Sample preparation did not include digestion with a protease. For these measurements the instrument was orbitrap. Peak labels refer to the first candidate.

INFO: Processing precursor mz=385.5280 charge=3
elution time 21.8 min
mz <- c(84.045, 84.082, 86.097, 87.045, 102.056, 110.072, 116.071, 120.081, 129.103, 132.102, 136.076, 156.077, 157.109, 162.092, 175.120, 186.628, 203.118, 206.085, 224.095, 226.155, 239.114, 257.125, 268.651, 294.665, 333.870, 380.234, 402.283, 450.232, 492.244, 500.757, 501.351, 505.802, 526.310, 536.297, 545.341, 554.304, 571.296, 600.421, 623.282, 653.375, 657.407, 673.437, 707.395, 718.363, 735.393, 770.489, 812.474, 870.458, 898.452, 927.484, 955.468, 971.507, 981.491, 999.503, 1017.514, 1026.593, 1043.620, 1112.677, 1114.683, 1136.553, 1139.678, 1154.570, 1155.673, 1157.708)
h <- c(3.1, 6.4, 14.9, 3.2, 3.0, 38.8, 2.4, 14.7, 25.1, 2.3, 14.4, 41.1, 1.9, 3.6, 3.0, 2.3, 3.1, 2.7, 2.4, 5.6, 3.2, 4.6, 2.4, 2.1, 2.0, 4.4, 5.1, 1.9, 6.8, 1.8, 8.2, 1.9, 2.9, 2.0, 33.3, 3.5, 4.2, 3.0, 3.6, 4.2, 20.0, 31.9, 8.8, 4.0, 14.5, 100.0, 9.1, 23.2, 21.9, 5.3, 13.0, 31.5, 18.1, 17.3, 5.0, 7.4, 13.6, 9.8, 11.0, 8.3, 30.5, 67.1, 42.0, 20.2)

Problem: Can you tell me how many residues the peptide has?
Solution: Length: 9 residues.

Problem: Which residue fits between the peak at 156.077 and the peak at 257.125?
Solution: The peaks are 101.048 apart, matching threonine (T) with residue mass 101.048.

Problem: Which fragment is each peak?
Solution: 110.072 [immonium H], 120.081 [immonium F], 136.076 [immonium Y], 156.077 [y1], 157.109 [b2++], 239.114 [y2-H2O], 257.125 [y2], 294.665 [b5++], 571.296 [b5-NH3], 707.395 [a6], 718.363 [b6-NH3], 735.393 [b6], 870.458 [a7], 898.452 [b7], 971.507 [a8], 981.491 [b8-H2O], 999.503 [b8], 1154.570 [p]

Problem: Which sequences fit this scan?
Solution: RRSTSFYTH
Reliability: 0.99
Likely interfering peptide: VRNPSVVVKR/3 at m/z 385.24, with 175.120 [y1], 402.283 [y3], 501.351 [y4], 554.304 [b5], 600.421 [y5], 653.375 [b6]